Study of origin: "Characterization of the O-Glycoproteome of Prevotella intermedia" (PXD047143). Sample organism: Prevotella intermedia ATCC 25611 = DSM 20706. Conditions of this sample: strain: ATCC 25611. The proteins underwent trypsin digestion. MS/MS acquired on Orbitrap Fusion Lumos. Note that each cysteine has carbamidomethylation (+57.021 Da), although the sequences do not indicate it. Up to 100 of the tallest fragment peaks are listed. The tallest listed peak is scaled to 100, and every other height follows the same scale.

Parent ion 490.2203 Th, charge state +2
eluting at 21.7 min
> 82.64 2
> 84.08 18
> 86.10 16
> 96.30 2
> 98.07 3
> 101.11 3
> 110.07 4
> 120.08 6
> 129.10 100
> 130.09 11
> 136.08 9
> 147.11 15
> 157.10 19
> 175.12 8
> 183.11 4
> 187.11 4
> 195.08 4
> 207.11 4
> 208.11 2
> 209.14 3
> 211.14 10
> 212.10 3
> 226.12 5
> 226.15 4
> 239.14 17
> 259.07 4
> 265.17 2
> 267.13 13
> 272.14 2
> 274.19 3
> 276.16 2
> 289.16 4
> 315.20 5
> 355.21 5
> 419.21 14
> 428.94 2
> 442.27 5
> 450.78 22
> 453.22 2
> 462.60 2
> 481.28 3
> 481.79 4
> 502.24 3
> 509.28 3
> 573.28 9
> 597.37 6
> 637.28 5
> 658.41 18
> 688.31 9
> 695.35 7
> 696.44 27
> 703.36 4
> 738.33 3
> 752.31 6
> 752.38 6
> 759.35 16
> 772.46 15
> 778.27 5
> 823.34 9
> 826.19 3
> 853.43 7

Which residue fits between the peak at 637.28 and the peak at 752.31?
The gap amounts to 115.03; the matching residue is aspartate (D) at residue mass 115.03.

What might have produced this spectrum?
1. GVADAM[Oxidation]PM[Oxidation]R (confident, 99%)

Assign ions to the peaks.
129.10,a2
157.10,b2
759.35,y7-CH4SO
419.21,y3
823.34,y7
688.31,y6-CH4SO
573.28,y5-CH4SO
175.12,y1
752.31,y6
637.28,y5
355.21,y3-CH4SO
502.24,y4-CH4SO

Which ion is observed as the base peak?
m/z 129.10 corresponds to a2, i.e. the first 2 residues (GV), charge 1+, minus CO.

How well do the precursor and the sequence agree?
theoretical_mz=490.2204; error=-0.2 ppm.

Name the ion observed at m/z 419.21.
At m/z 419.21 the ion is y3, which denotes the last 3 residues (PMR), charge 1+.